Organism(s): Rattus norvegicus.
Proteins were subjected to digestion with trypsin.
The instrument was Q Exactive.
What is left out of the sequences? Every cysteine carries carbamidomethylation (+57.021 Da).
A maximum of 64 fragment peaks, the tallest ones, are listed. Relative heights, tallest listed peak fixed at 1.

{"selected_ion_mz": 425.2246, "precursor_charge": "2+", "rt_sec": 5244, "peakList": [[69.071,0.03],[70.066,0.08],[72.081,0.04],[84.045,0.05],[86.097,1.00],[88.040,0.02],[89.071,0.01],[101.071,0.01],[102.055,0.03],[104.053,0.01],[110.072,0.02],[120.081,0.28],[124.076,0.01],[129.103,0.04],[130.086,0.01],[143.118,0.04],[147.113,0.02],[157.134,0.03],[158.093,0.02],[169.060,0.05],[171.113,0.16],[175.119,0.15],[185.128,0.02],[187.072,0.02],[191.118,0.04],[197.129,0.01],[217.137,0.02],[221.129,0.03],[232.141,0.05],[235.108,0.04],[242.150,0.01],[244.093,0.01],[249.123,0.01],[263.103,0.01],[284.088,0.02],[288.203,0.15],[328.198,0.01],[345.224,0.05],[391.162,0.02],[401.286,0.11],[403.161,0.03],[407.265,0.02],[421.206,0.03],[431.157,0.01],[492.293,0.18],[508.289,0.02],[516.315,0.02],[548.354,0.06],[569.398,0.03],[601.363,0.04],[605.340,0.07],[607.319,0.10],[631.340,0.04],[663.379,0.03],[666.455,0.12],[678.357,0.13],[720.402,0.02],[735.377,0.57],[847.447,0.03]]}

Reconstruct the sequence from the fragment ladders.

Taking the precursor at m/z 425.2246 with its charge of 2+, we get a neutral mass of 848.435 Da.

Beginning at water plus a proton (19.018), read the y ions from the C-terminus:
y1 175.119: +156.101 = R
y2 288.203: +113.084 = L/I
y3 401.286: +113.083 = L/I
y4 548.354: +147.068 = F
y5 663.379: +115.025 = D
y6 720.402: +57.023 = G
The last y ion falls 129.04 short of MH+, which corresponds to E

Match = EGDFLLR, mass (calc.) = 848.439 Da. The mass differences alone cannot distinguish L from I.

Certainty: probable, 90%
Explained peaks: Imm-L/I = 86.097 | Imm-F = 120.081 | y2 = 288.203 | y1 = 175.119 | y3 = 401.286 | y4 = 548.354 | Imm-E-18 = 84.045 | b2-18 = 169.060 | int DF-28 = 235.108 | a1 = 102.055 | y5 = 663.379 | b3-18 = 284.088 | Imm-D = 88.040 | y1-17 = 158.093 | b2 = 187.072 | y6 = 720.402 | b4-18 = 431.157 | int DF = 263.103
Another precursor seems to contribute: IGADFLGR, charge 2, m/z 424.74; its peaks: b2 = 171.113 | y2 = 232.141 | b3 = 242.150 | y3 = 345.224 | y4 = 492.293 | y5 = 607.319 | y6 = 678.357 | y7 = 735.377